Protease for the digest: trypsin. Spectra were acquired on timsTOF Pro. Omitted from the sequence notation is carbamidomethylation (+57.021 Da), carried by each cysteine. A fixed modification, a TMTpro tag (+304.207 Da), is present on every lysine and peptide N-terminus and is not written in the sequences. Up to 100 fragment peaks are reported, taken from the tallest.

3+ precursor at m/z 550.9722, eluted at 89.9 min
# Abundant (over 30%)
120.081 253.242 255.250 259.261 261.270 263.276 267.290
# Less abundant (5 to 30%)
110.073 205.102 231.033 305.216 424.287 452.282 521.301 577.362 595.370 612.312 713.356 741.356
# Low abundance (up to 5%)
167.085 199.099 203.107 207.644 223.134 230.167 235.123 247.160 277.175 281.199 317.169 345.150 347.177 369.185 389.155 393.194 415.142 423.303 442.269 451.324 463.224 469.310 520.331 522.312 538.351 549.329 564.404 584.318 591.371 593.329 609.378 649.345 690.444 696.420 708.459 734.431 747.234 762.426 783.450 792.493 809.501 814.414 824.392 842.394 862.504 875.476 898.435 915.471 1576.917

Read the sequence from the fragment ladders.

The 3+ precursor at m/z 550.9722 corresponds to a neutral mass of 1649.895 Da.

From a start of water plus a proton (19.018), the y ions read from the C-terminal end:
y1 451.324: +432.306 = K(+304.21)
y2 538.351: +87.027 = S
y3 595.370: +57.019 = G
y4 708.459: +113.089 = L/I
y5 809.501: +101.042 = T
Last y -> MH+ (whole peptide): 841.40 = residues left unassigned

Start at 1.007 (a proton) and follow the b series from the N-terminus:
b1 452.282: +451.275 = F with the terminal +304.21
b2 612.312: +160.030 = C(+57.02)
b3 741.356: +129.044 = E
b4 842.394: +101.038 = T

Sequence matched: FCETTIGSK (theoretical mass 1649.894 Da). The masses do not tell L from I, so that choice is not read from the ladders.

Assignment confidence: 99%
Annotated peaks: 451.324: y1; 538.351: y2; 595.370: y3; 708.459: y4; 809.501: y5; 452.282: b1; 612.312: b2; 741.356: b3; 842.394: b4; 577.362: y3-H2O; 690.444: y4-H2O; 792.493: y5-NH3; 824.392: b4-H2O; 424.287: a1; 584.318: a2; 713.356: a3; 120.081: Imm-F; 305.216: intact tag